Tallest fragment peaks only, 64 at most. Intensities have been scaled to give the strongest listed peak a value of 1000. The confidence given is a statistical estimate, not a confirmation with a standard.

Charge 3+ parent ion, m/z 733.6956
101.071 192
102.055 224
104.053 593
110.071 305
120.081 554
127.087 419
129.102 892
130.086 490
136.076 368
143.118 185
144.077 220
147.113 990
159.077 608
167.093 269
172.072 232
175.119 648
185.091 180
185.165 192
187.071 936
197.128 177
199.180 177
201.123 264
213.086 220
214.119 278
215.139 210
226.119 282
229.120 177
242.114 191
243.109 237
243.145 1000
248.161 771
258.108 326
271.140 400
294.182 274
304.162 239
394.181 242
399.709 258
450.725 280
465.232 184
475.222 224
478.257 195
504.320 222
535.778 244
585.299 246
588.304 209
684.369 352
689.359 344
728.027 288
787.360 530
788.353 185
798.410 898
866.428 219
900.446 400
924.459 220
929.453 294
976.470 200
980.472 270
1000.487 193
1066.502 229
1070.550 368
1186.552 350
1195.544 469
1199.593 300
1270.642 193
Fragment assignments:
147.113 y1+ +K
248.161 y2+ +T
478.257 y4+ +TE
787.360 y6+ +H[Carbamidomethyl]D
394.181 y6++
900.446 y7+ +I
450.725 y7++
1070.550 y9+ +GI
535.778 y9++
1199.593 y10+ +E
1270.642 y11+ +A
585.299 b5+
684.369 b6+ +V
798.410 b7+ +N
399.709 b7++
929.453 b8+ +M
465.232 b8++
1000.487 b9+ +A
1186.552 b11+ +EG
976.470 b17++
129.102 y1-H2O+
130.086 y1-NH3+
102.055 a1+
728.027 precursor-NH3+++
159.077 EG-CO internal
187.071 EG internal
201.123 VE-CO internal
214.119 VN internal
229.120 VE internal
258.108 AEG internal
104.053 imm. M
110.071 imm. H
Likeliest peptide: ERVEAVNMAEGIIH[Carbamidomethyl]DTETK - likely; alternatively ERVEAVNMAEGIIHD[Carbamidomethyl]TETK - long shot
The fragments leave the site open.
Measured neutral mass: 2198.065 Da

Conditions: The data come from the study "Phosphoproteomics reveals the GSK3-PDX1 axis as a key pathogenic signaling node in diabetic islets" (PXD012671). The study's record names Homo sapiens and Mus musculus. Recorded for this sample: material: pancreatic islets. Proteins were digested with trypsin. Fragment spectra were generated by HCD and measured on Q Exactive.